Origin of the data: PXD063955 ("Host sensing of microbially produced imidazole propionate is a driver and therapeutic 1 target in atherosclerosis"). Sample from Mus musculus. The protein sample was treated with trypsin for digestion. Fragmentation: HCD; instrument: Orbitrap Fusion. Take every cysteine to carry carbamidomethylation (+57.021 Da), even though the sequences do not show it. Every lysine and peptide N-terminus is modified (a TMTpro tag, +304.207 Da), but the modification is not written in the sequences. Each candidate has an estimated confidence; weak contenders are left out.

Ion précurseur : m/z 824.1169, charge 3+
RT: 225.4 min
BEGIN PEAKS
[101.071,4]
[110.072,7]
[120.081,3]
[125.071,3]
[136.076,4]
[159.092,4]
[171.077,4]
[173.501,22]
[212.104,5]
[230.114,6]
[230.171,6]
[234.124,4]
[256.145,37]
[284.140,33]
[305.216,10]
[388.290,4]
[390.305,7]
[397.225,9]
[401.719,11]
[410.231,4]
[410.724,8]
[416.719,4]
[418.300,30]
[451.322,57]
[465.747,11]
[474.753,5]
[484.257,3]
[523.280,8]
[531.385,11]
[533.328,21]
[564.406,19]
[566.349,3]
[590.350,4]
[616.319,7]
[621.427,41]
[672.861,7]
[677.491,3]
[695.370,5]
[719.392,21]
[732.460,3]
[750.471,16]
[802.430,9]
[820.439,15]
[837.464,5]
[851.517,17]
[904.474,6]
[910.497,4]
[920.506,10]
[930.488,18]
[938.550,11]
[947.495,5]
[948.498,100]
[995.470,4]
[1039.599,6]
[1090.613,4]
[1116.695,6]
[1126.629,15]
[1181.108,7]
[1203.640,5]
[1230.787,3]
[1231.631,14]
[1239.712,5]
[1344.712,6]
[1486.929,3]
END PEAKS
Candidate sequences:
1. IN(+0.98)GETQPWLSTSTEGLK (prob. 99%)
PTMs: deamidation on N2; Explained intensity: 75%; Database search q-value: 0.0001; Protein: Interferon regulatory factor 2-binding protein 2 (Irf2bp2, E9Q1P8); Location: 355-371; Organism: Mus musculus; Neutral mass: 2469.329 Da
Assigned peaks: 101.071: Q immonium; 159.092: W immonium; 212.104: int(TQ-H2O); 230.114: int(TQ); 256.145: int(PW-CO); 284.140: int(PW); 305.216: intact tag; 390.305: a1; 397.225: int(PWL); 418.300: b1; 451.322: y1; 484.257: int(PWLS); 533.328: b2; 564.406: y2; 590.350: b3; 621.427: y3; 719.392: b4; 732.460: y4-H2O; 750.471: y4; 802.430: b5-H2O; 820.439: b5; 851.517: y5; 920.506: a6; 930.488: b6-H2O; 938.550: y6; 948.498: b6; 1039.599: y7; 1126.629: y8; 1203.640: a8; 1231.631: b8; 1239.712: y9; 1344.712: b9